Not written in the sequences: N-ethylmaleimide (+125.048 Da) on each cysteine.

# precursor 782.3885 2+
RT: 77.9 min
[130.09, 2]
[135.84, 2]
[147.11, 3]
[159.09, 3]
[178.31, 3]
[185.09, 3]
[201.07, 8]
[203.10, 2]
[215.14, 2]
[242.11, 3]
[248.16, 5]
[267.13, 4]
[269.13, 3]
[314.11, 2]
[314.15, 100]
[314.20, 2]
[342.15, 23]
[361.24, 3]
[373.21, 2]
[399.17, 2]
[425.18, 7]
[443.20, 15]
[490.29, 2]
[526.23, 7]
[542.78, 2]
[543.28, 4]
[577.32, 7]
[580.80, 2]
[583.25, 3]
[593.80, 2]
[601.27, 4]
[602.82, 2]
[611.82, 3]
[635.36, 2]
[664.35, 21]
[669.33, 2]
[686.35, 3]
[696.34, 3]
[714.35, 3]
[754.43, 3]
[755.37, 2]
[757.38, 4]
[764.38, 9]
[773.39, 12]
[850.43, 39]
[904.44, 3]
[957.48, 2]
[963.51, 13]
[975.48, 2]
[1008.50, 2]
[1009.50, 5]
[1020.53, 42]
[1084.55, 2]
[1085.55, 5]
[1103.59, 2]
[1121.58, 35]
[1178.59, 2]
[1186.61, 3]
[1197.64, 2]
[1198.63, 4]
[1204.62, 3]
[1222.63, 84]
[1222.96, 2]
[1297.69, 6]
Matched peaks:
  147.11 y1 +K
  248.16 y2 +T
  361.24 y3 +L
  490.29 y4 +E
  577.32 y5 +S
  664.35 y6 +S
  850.43 y7 +W
  963.51 y8 +L
  1020.53 y9 +G
  1121.58 y10 +T
  1222.63 y11 +T
  611.82 y11++
  342.15 b2 +CI
  443.20 b3 +T
  601.27 b5 +TG
  714.35 b6 +L
  130.09 y1-NH3
  1204.62 y11-H2O
  602.82 y11-H2O++
  425.18 b3-H2O
  526.23 b4-H2O
  583.25 b5-H2O
  696.34 b6-H2O
  201.07 a1
  314.15 a2
  686.35 a6
  773.39 p-H2O++
  185.09 internal-TT-H2O
  203.10 internal-TT
  215.14 internal-IT
  373.21 internal-ITTG
  159.09 imm W
Proposed peptide: CITTGLWSSELTK, confident
Bond coverage: 11 of 12
Observed mass: 1562.762 Da

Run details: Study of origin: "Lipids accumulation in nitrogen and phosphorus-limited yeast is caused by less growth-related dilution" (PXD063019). Organisms in this study: Yarrowia lipolytica and Rhodotorula toruloides. Recorded for this sample: strain: IFO0880; material: cells; method: label-free data-dependent acquisition, Orbitrap Fusion Lumos. Digestion was done with trypsin. How were the ions fragmented? By HCD.